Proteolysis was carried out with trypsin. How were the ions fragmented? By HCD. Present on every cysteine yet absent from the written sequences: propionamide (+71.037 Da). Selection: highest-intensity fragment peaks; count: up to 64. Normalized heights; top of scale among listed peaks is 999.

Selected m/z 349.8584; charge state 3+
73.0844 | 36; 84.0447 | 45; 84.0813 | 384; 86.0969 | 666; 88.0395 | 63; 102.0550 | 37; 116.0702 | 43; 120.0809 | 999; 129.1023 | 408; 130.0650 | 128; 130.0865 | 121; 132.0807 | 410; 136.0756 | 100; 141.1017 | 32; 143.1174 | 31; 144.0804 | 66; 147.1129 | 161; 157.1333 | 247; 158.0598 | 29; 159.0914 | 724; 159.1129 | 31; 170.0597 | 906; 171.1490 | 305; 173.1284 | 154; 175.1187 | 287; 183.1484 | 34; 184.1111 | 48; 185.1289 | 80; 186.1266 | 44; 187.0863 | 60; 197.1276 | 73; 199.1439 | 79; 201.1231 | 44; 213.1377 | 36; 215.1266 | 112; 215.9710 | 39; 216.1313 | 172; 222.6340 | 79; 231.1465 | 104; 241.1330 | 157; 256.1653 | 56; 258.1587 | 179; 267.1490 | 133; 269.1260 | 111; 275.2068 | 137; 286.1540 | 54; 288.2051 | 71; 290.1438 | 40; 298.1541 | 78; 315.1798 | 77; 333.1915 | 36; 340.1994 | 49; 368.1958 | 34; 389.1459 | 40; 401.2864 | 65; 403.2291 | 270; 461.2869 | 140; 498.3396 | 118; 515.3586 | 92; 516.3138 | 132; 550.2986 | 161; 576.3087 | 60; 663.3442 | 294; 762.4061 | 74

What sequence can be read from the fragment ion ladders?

The neutral mass calculated from the precursor m/z 349.8584 and charge 3+ is 1046.553 Da.

y fragments, read from the C-terminus, starting with one water and one proton (19.018):
y1 147.1129: +128.0951 = K
y2 275.2068: +128.0939 = K
y3 461.2869: +186.0801 = W
y4 576.3087: +115.0218 = D
y5 663.3442: +87.0355 = S
y6 762.4061: +99.0619 = V
Between the last y ion and the whole peptide (MH+): 285.15 = a gap (could be E + R, or V + W, in either order)

Reading, N- to C-terminus: (285.15 Da)VSDWKK (unresolved stretches are given as masses).

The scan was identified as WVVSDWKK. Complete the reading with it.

WV accounts for the 285.15 gap (calc. 285.148).
The whole peptide comes to 1046.555 Da, against 1046.553 measured.

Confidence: high
Marked peaks: imm W = 159.09, y1-H2O = 129.10, imm K-NH3 = 84.08, y5 = 663.34, a2 = 258.16, y1 = 147.11, y3 = 461.29, y2 = 275.21, y1-NH3 = 130.09, y3(2+) = 231.15, y3-NH3(2+) = 222.63, y6 = 762.41, imm D = 88.04, y4 = 576.31, b2 = 286.15, internal-SDW = 389.15